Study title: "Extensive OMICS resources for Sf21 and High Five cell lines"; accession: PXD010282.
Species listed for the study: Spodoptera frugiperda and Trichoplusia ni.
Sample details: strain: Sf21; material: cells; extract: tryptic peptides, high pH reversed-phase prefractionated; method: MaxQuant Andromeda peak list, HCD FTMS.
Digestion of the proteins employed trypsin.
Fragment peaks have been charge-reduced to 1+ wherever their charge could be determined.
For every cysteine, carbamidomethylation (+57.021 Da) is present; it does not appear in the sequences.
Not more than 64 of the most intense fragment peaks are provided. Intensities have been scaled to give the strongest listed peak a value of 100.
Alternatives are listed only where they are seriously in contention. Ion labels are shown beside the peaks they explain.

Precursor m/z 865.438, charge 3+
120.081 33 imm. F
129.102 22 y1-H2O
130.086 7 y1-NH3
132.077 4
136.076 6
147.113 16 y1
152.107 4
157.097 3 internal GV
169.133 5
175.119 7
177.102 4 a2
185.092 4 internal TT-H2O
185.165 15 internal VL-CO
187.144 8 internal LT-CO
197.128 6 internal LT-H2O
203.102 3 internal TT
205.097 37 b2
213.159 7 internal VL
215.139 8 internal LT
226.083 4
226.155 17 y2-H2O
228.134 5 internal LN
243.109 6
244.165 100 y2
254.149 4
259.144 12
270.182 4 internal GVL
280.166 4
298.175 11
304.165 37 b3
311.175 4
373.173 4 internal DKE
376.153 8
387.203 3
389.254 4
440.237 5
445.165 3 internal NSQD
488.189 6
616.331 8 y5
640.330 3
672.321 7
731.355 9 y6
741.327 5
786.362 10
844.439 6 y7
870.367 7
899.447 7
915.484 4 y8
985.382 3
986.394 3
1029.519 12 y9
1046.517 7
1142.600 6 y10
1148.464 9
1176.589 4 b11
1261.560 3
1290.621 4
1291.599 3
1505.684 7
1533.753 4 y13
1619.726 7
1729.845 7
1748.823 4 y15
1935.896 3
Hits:
  FGVLTTLNSQDEFLNAIDKEDPK (0.99)
Formula: C115H180N28O40 | Monoisotopic mass: 2593.2912 Da | Bonds covered: 13 of 22 | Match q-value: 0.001 | Taxon: Spodoptera frugiperda | Observed mass: 2593.292 Da